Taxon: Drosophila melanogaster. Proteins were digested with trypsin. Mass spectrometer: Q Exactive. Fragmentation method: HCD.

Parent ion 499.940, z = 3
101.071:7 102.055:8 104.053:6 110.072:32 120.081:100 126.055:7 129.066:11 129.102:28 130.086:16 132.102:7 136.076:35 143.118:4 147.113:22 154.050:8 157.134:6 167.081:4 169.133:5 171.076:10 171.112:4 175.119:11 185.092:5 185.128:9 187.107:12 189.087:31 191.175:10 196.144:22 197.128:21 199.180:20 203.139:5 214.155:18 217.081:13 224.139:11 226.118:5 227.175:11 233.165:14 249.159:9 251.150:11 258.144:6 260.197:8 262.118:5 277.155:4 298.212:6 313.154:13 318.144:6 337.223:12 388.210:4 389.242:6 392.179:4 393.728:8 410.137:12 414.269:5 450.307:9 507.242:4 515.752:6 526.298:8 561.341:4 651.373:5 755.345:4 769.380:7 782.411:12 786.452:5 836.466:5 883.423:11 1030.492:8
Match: QILLFNNEHLEK, very strong
Theoretical neutral mass: 1496.7987 Da
Explained intensity: 43%
Precursor neutral mass: 1496.798 Da
Order taken from the database: Q1-L4, N7-E8, L10-E11
Fragment ions:
101.071 → a1
102.055 → Imm-E
110.072 → Imm-H
120.081 → Imm-F
129.102 → y1-18
130.086 → y1-17
147.113 → y1
214.155 → a2
224.139 → b2-18
258.144 → y2-18
337.223 → b3-18
389.242 → y3
450.307 → b4-18
507.242 → y8-17^2
515.752 → y8^2
526.298 → y4
769.380 → y6
883.423 → y7
1030.492 → y8